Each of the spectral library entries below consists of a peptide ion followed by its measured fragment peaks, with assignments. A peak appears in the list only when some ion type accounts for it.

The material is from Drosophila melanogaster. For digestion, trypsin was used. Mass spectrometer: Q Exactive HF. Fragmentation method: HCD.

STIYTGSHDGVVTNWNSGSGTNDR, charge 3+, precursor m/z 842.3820
175.119 (483) [y1]
189.087 (141) [b2]
284.161 (395) [b3-18]
562.259 (374) [y5]
649.289 (363) [y6]
706.312 (455) [y7]
793.339 (819) [y8]
890.369 (139) [y9-17]
907.384 (999) [y9]
1019.439 (120) [b10]
1093.474 (275) [y10]
1118.504 (395) [b11]
1207.508 (130) [y11]
1217.576 (335) [b12]
1308.544 (258) [y12]
1432.642 (266) [b14]
Match probability: 0.99

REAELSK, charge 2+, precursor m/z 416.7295
60.045 (59) [imm. S]
84.045 (29) [imm. E-18]
84.082 (254) [imm. K-17]
86.097 (999) [imm. L/I]
101.108 (44) [imm. K]
102.056 (23) [imm. E]
129.103 (311) [y1-18]
130.087 (185) [y1-17]
147.113 (288) [y1]
216.135 (27) [y2-18]
234.145 (157) [y2]
347.230 (30) [y3]
407.724 (22) [precursor-18(2+)]
486.231 (189) [b4]
599.315 (88) [b5]
686.350 (22) [b6]
Match probability: 0.90